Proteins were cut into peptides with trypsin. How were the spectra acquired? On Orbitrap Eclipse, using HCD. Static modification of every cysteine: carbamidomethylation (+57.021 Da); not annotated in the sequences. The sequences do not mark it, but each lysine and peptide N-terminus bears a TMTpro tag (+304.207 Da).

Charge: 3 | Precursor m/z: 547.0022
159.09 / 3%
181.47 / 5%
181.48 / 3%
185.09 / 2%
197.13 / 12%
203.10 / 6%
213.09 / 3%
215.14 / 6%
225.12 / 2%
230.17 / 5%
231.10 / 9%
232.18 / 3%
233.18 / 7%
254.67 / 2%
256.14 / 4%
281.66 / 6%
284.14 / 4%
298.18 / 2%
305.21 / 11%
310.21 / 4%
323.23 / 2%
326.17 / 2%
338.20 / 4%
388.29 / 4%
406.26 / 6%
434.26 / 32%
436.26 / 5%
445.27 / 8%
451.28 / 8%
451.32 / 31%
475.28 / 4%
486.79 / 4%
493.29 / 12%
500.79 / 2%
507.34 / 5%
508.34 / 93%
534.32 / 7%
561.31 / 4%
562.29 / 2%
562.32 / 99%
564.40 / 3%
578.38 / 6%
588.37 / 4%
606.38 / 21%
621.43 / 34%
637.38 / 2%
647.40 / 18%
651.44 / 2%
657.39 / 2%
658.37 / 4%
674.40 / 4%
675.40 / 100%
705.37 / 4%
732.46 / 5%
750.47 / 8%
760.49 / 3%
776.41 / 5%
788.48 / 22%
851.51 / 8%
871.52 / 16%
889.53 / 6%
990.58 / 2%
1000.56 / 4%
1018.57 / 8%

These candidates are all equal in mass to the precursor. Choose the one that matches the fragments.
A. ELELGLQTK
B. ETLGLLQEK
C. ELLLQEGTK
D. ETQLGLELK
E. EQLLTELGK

E, i.e. EQLLTELGK. Matched b and y ion counts: 2 for A, 2 for B, 2 for C, 3 for D and 12 for E.

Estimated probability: 0.99
Assigned peaks: 197.13: int. LT-H2O | 203.10: int. TE-CO | 213.09: int. TE-H2O | 215.14: int. LT | 231.10: int. TE | 254.67: y2++ | 305.21: whole tag | 406.26: a1 | 434.26: b1 | 451.32: y1 | 508.34: y2 | 534.32: a2 | 562.32: b2 | 621.43: y3 | 647.40: a3 | 657.39: b3-H2O | 658.37: b3-NH3 | 675.40: b3 | 732.46: y4-H2O | 750.47: y4 | 760.49: a4 | 788.48: b4 | 851.51: y5 | 871.52: b5-H2O | 889.53: b5 | 990.58: a6 | 1000.56: b6-H2O | 1018.57: b6